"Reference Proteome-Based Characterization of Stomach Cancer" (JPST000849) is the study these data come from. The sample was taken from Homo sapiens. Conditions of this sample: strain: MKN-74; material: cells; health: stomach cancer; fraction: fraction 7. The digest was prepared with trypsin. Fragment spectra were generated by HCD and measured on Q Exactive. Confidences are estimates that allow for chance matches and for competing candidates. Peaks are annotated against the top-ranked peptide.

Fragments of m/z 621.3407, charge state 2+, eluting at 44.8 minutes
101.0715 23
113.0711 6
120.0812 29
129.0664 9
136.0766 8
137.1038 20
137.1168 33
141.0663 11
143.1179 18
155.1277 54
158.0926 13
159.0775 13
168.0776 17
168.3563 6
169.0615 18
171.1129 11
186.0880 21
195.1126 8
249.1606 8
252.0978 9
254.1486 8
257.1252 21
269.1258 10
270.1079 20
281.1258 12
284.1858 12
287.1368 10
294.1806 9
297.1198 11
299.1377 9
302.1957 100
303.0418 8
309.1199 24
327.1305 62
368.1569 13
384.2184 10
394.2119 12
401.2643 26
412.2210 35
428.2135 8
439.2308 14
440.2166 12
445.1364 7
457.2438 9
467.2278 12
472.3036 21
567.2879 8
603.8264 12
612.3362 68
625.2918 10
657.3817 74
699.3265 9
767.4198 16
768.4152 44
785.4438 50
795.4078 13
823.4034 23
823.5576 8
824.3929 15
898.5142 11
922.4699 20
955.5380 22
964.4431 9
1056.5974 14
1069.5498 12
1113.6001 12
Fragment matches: 101.0715 (a1), 120.0812 (immonium F), 137.1168 (y1-H2O), 141.0663 (GT-H2O internal), 143.1179 (GL-CO internal), 155.1277 (y1), 158.0926 (a2), 159.0775 (GT internal), 168.0776 (b2-H2O), 169.0615 (b2-NH3), 171.1129 (GL internal), 186.0880 (b2), 257.1252 (GQA internal), 269.1258 (b3-H2O), 270.1079 (b3-NH3), 284.1858 (y2-H2O), 287.1368 (b3), 302.1957 (y2), 327.1305 (b4-NH3), 401.2643 (y3), 439.2308 (b5-H2O), 440.2166 (b5-NH3), 457.2438 (b5), 472.3036 (y4), 567.2879 (b6-H2O), 612.3362 (prec-H2O²⁺), 625.2918 (b7-NH3), 657.3817 (y6), 768.4152 (y7-NH3), 785.4438 (y7), 823.4034 (b9-H2O), 824.3929 (b9-NH3), 898.5142 (y8), 922.4699 (b10-H2O), 955.5380 (y9), 1056.5974 (y10), 1069.5498 (b11-H2O), 1113.6001 (y11)
Rank 1: QGTGLQGQAVFK(+8), probability 0.99
Modifications: a heavy SILAC label on K12
Precursor mass error: +1.1 ppm
Cleavages seen: 10 of 11
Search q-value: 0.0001
Protein's organism: Homo sapiens